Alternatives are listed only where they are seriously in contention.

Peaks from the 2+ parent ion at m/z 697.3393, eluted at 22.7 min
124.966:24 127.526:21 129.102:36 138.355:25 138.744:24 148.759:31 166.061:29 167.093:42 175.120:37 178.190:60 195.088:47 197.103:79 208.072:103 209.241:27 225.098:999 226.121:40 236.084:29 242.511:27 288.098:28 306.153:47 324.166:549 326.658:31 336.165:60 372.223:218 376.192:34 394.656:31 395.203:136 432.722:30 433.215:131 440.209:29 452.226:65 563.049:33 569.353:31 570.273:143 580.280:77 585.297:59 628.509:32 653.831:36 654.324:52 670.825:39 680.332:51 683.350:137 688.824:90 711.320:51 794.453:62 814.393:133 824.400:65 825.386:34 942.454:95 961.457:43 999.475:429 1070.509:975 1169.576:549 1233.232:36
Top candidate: SHVAGQMLHGGGSR
Reliability: 0.99
Calculated monoisotopic mass: 1392.6681 Da | Mass error: -2.9 ppm | Bond coverage: 11 of 13 | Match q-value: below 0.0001 | Protein match: Carnitine O-acetyltransferase (CRAT, P43155) | Position in protein: 302-315 | Species: Homo sapiens | Residues the ladder does not order: G11-S13
Annotated peaks: 225.10 b2, 1070.51 y11, 324.17 b3, 1169.58 y12, 999.48 y10, 570.27 y6, 683.35 y7, 395.20 b4, 814.39 y8, 433.22 y5, 942.45 y9, 688.82 precursor-NH3^2, 197.10 a2, 580.28 b6, 824.40 b8, 452.23 b5, 585.30 y12^2, 711.32 b7, 195.09 int. HG, 306.15 b3-H2O, 961.46 b9, 167.09 int. HG-CO, 175.12 y1, 653.83 y13^2, 376.19 y4

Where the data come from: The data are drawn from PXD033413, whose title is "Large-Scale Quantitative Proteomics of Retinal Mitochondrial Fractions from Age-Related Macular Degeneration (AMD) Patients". The specimen is from Homo sapiens. Digestion was done with trypsin. Source instrument: Orbitrap Fusion Lumos.